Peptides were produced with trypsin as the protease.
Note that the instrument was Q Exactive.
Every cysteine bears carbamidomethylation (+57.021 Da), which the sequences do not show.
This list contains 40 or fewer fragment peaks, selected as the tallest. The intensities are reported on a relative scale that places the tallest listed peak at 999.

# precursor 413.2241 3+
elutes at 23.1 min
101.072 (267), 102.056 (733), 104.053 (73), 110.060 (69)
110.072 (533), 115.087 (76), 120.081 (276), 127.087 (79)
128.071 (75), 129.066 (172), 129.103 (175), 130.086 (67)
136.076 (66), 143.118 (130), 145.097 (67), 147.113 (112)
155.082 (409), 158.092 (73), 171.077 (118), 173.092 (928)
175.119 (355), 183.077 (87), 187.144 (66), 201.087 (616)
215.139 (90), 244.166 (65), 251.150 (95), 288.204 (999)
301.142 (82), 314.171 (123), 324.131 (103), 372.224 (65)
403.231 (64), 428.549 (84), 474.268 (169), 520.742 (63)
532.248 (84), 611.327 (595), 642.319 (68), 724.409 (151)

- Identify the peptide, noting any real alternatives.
  AEAELLHADLR
Certainty: 99%

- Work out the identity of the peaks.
  - 175.119: y1
- 288.204: y2
- 403.231: y3
- 474.268: y4
- 611.327: y5
- 724.409: y6
- 201.087: b2
- 158.092: y1-NH3
- 183.077: b2-H2O
- 173.092: a2
- 251.150: int LH
- 314.171: int AEL
- 324.131: int HAD
- 102.056: Imm-E
- 110.072: Imm-H

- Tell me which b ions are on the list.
  b2.